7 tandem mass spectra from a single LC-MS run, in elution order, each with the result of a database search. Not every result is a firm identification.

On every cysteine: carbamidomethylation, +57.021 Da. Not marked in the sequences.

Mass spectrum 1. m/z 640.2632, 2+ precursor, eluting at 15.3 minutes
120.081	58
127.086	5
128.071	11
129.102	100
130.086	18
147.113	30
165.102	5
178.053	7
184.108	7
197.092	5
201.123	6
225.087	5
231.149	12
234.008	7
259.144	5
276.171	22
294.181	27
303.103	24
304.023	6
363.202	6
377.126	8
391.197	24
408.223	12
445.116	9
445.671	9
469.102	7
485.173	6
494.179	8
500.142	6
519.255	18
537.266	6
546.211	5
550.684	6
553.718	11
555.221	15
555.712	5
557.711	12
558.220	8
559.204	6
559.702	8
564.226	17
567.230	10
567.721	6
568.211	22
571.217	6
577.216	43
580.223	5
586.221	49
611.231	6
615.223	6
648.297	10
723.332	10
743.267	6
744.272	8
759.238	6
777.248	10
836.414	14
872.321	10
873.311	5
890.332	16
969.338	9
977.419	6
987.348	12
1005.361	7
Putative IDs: {"FKDLGEENFK with an iron(III) ion in place of three protons (+52.911 Da) (unlocalised)": "90%"}
Species: Homo sapiens
Observed mass: 1278.512 Da
Annotated peaks: [(147.11, "y1"), (294.18, "y2"), (408.22, "y3"), (537.27, "y4"), (723.33, "y6"), (836.41, "y7"), (276.17, "b2"), (129.10, "y1-H2O"), (130.09, "y1-NH3"), (391.20, "y3-NH3"), (519.26, "y4-H2O"), (648.30, "y5-H2O"), (558.22, "y9-NH3(2+)"), (259.14, "b2-NH3"), (120.08, "imm(F)")]

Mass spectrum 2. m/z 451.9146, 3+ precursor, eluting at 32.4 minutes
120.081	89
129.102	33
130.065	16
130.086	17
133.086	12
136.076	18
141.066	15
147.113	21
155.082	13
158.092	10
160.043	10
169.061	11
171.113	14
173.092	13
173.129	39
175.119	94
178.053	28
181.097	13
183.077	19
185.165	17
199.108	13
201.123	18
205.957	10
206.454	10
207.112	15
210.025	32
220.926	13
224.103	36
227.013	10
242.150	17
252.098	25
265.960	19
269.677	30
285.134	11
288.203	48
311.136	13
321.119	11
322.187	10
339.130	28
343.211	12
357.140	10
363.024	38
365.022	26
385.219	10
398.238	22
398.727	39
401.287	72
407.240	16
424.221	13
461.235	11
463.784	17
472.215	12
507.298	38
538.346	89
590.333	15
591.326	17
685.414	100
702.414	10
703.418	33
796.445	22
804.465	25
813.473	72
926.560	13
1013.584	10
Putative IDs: {"AE(-18.01)SASLQFHILR": "85%"}
Molecular formula: C61H96N18O17
Precursor mass error: +1.4 ppm
Backbone bonds with an ion: 9 of 11
Species: Homo sapiens
Observed mass: 1352.722 Da
Order taken from the database: A1-E2, S3-A4
Annotated peaks: [(175.12, "y1"), (288.20, "y2"), (401.29, "y3"), (538.35, "y4"), (269.68, "y4(2+)"), (685.41, "y5"), (343.21, "y5(2+)"), (813.47, "y6"), (407.24, "y6(2+)"), (926.56, "y7"), (463.78, "y7(2+)"), (1013.58, "y8"), (507.30, "y8(2+)"), (183.08, "b2"), (158.09, "y1-NH3"), (796.45, "y6-NH3"), (398.73, "y6-NH3(2+)"), (252.10, "b3-H2O"), (155.08, "a2"), (173.13, "internal SL-CO"), (201.12, "internal SL"), (242.15, "internal LQ"), (285.13, "internal FH"), (357.14, "internal E(-18.01)SAS"), (120.08, "imm(F)")]

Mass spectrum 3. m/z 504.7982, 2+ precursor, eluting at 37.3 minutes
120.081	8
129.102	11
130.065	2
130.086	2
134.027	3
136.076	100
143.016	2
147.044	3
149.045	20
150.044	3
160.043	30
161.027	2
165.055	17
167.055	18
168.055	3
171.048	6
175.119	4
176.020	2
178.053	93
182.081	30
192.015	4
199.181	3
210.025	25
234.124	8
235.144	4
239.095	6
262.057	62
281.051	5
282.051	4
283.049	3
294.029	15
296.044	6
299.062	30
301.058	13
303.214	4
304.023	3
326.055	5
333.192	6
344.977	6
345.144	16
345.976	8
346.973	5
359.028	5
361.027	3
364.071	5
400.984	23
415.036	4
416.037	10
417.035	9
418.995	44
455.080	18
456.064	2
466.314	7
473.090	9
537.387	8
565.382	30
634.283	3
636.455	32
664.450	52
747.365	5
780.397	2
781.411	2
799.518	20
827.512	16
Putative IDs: {"RPLVVVYY": "90%"}
Molecular formula: C50H77N11O11
Precursor mass error: +1.4 ppm
Backbone bonds with an ion: 4 of 7
Species: Homo sapiens
Observed mass: 1007.582 Da
Specificity: one end was not made by the enzyme
Order taken from the database: R1-V4
Annotated peaks: [(182.08, "y1"), (345.14, "y2"), (466.31, "b4"), (565.38, "b5"), (664.45, "b6"), (827.51, "b7"), (537.39, "a5"), (636.46, "a6"), (799.52, "a7"), (136.08, "imm(Y)")]

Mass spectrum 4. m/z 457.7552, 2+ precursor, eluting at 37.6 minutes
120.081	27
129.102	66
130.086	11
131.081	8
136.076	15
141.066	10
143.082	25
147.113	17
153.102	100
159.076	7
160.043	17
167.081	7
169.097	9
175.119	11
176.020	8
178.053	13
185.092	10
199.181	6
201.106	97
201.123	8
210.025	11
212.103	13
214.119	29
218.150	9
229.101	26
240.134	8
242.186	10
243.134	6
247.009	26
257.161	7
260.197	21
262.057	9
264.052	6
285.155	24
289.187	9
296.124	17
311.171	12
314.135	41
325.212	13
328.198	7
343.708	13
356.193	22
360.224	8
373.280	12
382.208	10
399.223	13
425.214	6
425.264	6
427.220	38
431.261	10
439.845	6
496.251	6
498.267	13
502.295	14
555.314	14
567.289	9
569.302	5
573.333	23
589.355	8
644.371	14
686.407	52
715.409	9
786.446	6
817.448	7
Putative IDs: {"PMPSELKL": "98%"}
Molecular formula: C41H71N9O12S
Precursor mass error: +1.7 ppm
Backbone bonds with an ion: 5 of 7
Species: Homo sapiens
Observed mass: 913.496 Da
Specificity: one end was not made by the enzyme
Order taken from the database: S4-E5, K7-L8
Annotated peaks: [(260.20, "y2"), (373.28, "y3"), (589.36, "y5"), (686.41, "y6"), (343.71, "y6(2+)"), (817.45, "y7"), (229.10, "b2"), (242.19, "y2-H2O"), (201.11, "a2"), (296.12, "internal PSE-H2O"), (314.14, "internal PSE"), (427.22, "internal PSEL"), (555.31, "internal PSELK")]

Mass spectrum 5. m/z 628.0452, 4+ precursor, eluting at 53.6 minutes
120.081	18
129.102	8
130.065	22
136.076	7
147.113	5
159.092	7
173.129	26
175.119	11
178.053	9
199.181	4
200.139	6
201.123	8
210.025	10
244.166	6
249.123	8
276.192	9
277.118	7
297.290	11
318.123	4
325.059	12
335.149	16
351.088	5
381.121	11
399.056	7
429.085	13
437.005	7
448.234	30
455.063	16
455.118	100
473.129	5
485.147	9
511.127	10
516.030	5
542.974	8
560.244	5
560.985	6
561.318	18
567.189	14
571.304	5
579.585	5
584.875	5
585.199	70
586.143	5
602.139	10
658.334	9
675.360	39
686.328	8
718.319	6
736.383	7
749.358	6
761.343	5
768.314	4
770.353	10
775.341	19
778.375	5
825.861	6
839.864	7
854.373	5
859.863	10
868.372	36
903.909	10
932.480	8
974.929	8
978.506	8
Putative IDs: not identified
Observed mass: 2508.152 Da

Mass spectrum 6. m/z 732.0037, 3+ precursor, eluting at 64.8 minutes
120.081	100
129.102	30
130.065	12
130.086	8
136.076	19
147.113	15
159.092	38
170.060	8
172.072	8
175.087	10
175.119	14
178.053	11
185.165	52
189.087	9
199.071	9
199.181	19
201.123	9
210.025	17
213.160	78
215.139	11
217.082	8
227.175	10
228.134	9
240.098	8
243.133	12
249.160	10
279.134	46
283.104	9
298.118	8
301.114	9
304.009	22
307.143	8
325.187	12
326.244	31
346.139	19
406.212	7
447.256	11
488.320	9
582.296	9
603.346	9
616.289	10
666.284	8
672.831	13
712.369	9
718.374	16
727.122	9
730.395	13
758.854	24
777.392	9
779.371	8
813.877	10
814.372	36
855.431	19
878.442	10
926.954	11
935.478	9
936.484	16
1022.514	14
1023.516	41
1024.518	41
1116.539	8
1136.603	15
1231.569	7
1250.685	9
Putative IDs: {"N(+0.98)TFWQGDIDNFHDDVTLR": "98%"}
Molecular formula: C97H136N26O33
Precursor mass error: +5.9 ppm
Backbone bonds with an ion: 10 of 17
Species: Homo sapiens
Observed mass: 2192.989 Da
Order taken from the database: N1-T2, F3-Q5, G6-D7, N10-F11, V15-L17
Annotated peaks: [(175.12, "y1"), (488.32, "y4"), (603.35, "y5"), (718.37, "y6"), (855.43, "y7"), (1116.54, "y9"), (1231.57, "y10"), (616.29, "y10(2+)"), (672.83, "y11(2+)"), (758.85, "y13(2+)"), (217.08, "b2"), (813.88, "y14-H2O(2+)"), (814.37, "y14-NH3(2+)"), (199.07, "b2-H2O"), (346.14, "b3-H2O"), (189.09, "a2"), (301.11, "internal QGD"), (120.08, "imm(F)"), (159.09, "imm(W)")]

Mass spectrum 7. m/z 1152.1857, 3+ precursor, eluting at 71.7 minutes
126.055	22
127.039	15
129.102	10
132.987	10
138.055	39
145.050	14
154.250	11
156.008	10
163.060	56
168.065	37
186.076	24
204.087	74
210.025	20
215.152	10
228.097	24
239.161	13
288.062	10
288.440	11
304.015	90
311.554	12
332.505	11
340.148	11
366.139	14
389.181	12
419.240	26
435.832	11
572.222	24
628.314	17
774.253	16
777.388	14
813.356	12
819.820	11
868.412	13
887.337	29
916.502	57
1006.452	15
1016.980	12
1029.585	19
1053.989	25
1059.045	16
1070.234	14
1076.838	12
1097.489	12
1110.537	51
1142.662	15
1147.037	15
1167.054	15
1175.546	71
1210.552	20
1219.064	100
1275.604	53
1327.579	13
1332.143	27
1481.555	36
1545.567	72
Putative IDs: {"WDDSGNDIIVLAKQMCM(+15.99)IMMEMTDFTRGK via the M+2 peak": "15%", "WDDSGNDIIVLAKQM(+15.99)CMIMMEMTDFTRGK via the M+2 peak": "10%", "WDDSGNDIIVLAKQMCMIMM(+15.99)EMTDFTRGK via the M+2 peak": "10%", "WDDSGNDIIVLAKQMCMIM(+15.99)MEMTDFTRGK via the M+2 peak": "10%"}
The fragments leave the site open.
Observed mass: 3453.535 Da (M+2 peak)
Annotated peaks (first sequence): [(1219.06, "y20(2+)"), (1275.60, "y21(2+)"), (1332.14, "y22(2+)"), (1053.99, "b18(2+)"), (129.10, "y1-H2O"), (1097.49, "b10-H2O"), (1210.55, "b11-H2O")]

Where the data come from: This one is from Homo sapiens. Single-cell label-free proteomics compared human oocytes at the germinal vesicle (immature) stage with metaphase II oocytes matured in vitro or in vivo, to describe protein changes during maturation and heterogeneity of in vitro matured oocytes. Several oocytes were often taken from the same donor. The peptides result from digestion with trypsin. Recorded with HCD fragmentation (instrument: Q Exactive HF).